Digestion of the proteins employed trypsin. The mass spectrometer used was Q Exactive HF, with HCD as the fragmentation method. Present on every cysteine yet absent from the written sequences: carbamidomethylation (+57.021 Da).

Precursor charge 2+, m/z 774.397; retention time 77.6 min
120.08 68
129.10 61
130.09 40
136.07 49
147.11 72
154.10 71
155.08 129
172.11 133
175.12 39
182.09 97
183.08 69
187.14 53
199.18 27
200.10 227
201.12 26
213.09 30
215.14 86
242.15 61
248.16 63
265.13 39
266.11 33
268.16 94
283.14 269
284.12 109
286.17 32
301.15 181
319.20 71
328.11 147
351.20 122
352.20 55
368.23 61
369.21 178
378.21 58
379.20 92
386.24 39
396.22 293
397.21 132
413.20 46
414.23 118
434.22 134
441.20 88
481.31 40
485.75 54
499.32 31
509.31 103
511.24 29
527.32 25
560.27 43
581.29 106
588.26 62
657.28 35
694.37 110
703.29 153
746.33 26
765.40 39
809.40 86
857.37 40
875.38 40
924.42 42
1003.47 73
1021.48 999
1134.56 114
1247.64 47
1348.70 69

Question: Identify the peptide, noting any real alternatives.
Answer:
* QATLIPDDLFDATK - 99%

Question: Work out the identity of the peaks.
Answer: {"1021.48": "y9+", "396.22": "b4-H2O+", "283.14": "b3-H2O+", "200.10": "b2+", "301.15": "b3+", "703.29": "PDDLFD internal", "328.11": "PDD internal", "434.22": "y4+", "172.11": "a2+", "397.21": "b4-NH3+", "414.23": "b4+", "1134.56": "y10+", "694.37": "y6+", "284.12": "b3-NH3+", "581.29": "y5+", "509.31": "b5-H2O+", "182.09": "b2-H2O+", "268.16": "ATL-H2O internal", "441.20": "IPDD internal", "809.40": "y7+", "215.14": "TL internal", "1003.47": "y9-H2O+", "147.11": "y1+", "319.20": "y3+", "1348.70": "y12+", "183.08": "b2-NH3+", "120.08": "F immonium", "248.16": "y2+", "588.26": "PDDLF internal", "129.10": "y1-H2O+", "187.14": "TL-CO internal", "1247.64": "y11+", "924.42": "y8+", "130.09": "y1-NH3+", "386.24": "a4+", "286.17": "ATL internal", "499.32": "a5+", "213.09": "PD internal", "511.24": "y9++", "527.32": "b5+"}

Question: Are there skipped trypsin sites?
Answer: Missed sites: 0.

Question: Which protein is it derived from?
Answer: Leucine-rich repeat-containing protein 40 (Lrrc40, Q9CRC8), residues 410 to 423.

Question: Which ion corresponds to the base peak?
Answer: m/z 1021.48 is identified as y9+, representing the last 9 residues (PDDLFDATK), charge 1+.